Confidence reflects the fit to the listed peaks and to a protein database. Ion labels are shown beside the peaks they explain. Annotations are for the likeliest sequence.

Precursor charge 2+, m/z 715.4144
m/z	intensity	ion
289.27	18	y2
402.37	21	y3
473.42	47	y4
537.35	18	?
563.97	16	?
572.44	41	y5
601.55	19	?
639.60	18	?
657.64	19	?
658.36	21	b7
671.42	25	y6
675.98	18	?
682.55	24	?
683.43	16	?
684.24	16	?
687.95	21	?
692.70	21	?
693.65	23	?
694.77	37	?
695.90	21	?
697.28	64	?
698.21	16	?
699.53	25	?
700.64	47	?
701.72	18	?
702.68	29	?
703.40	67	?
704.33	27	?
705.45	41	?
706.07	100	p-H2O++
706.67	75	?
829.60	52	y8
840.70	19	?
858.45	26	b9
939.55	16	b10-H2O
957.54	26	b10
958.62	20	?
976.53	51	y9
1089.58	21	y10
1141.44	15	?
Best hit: VGALLM(ox)GTVVAINR
Posterior probability: 99%
Could also be: none close
Matched intensity: 38%
Bond coverage: 9 of 13
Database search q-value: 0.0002
Neutral mass: 1428.814 Da
Stretches of unproven order: V1-L4, N13-R14

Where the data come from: Organisms in this study: Bathymodiolus thermophilus and Bathymodiolus azoricus. Experimental condition: material: gill tissue. The protein sample was treated with trypsin for digestion. Fragment m/z values are accurate only to about 0.5.